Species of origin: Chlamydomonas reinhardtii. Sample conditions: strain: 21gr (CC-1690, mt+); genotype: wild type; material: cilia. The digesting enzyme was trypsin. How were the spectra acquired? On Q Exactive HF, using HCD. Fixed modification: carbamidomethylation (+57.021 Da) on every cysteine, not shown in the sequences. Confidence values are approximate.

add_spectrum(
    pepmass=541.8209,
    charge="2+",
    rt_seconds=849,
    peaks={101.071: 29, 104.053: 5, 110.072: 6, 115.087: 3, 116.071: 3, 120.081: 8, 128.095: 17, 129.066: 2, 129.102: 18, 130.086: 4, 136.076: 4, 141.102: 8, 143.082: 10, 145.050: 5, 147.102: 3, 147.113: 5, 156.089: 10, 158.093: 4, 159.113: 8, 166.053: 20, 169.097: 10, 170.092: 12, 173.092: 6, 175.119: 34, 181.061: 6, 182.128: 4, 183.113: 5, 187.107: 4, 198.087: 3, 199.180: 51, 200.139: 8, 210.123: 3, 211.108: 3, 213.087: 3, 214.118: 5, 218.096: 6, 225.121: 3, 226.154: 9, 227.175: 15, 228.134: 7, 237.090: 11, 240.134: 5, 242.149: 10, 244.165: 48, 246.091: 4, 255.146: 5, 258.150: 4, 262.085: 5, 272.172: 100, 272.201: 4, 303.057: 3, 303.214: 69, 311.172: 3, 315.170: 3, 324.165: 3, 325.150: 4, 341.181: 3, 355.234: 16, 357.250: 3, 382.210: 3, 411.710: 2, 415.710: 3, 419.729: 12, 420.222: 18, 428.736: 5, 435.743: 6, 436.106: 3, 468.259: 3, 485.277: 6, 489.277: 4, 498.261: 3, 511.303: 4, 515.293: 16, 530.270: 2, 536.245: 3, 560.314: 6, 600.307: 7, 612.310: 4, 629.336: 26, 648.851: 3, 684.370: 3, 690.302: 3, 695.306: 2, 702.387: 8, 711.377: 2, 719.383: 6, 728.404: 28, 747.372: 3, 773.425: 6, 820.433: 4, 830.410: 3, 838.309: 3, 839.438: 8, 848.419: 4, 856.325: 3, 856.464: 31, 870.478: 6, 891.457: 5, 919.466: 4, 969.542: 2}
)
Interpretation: LLQVNPDKR
Estimated confidence: confident, 99%
Modified residues: none
Formula: C47H83N15O14
Calculated monoisotopic mass: 1081.6244 Da
Error: +2.6 ppm
Cleavages seen: 7 of 8
Organism: Chlamydomonas reinhardtii
Measured neutral mass: 1081.627 Da
Order not fixed by the main ion series: P6-D7
Assigned peaks:
mz,ion
101.071,Imm-Q
158.093,y(1)-NH3
175.119,y(1)
199.180,a(2)
227.175,b(2)
258.150,y(4)^2
303.214,y(2)
311.172,internal VNP
315.170,y(5)^2
341.181,internal PDK
355.234,b(3)
419.729,y(7)-H2O^2
420.222,y(7)-NH3^2
428.736,y(7)^2
485.277,y(8)^2
515.293,y(4)
612.310,y(5)-NH3
629.336,y(5)
711.377,y(6)-NH3
728.404,y(6)
839.438,y(7)-NH3
856.464,y(7)
969.542,y(8)